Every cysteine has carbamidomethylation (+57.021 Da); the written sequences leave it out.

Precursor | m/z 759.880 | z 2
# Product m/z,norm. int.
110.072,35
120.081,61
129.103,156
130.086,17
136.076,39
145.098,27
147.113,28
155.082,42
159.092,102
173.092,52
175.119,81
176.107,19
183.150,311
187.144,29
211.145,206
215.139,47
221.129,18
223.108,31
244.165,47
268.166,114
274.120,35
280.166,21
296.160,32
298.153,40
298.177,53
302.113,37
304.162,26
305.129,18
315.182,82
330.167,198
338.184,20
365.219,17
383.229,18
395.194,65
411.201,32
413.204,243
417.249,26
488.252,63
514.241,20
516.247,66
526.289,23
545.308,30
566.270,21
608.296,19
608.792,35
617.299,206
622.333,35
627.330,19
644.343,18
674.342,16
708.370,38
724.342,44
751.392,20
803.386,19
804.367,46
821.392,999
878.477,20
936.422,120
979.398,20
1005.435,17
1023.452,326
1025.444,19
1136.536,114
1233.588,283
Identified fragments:
- Imm-Y, 136.08
- a2, 145.10
- b2-H2O, 155.08
- b2, 173.09
- y1, 175.12
- internal LP-CO, 183.15
- internal TL-CO, 187.14
- internal LP, 211.15
- internal TL, 215.14
- b3-H2O, 268.17
- internal PLS-H2O, 280.17
- internal PLS, 298.18
- y2, 338.18
- b4-H2O, 365.22
- b4, 383.23
- y7^2, 411.20
- internal PLSD, 413.20
- y4, 566.27
- y11-H2O^2, 608.30
- y11^2, 617.30
- y6, 724.34
- y7-H2O, 803.39
- y7-NH3, 804.37
- y7, 821.39
- y8, 936.42
- y9-H2O, 1005.44
- y9, 1023.45
- y10, 1136.54
- y11, 1233.59
Rank 1: ATLPLSDPSANNYR
Match confidence: confident, 99%
Modified residues: none; Chemical formula: C65H103N19O23; Monoisotopic mass: 1517.7474 Da; Cleavages seen: 10 of 13; Source protein: Uncharacterized protein (FUG_LOCUS289719, A0A2H3GEV5); Protein positions: 69-82; Species: Gibberella zeae; Order not shown by the fragments: A1-T2, S9-A10

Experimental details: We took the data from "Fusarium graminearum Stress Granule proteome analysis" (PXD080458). The material is from Fusarium graminearum. Recorded for this sample: extract: stress granule-enriched fraction. Proteins were proteolysed with trypsin. Data acquired on Q Exactive.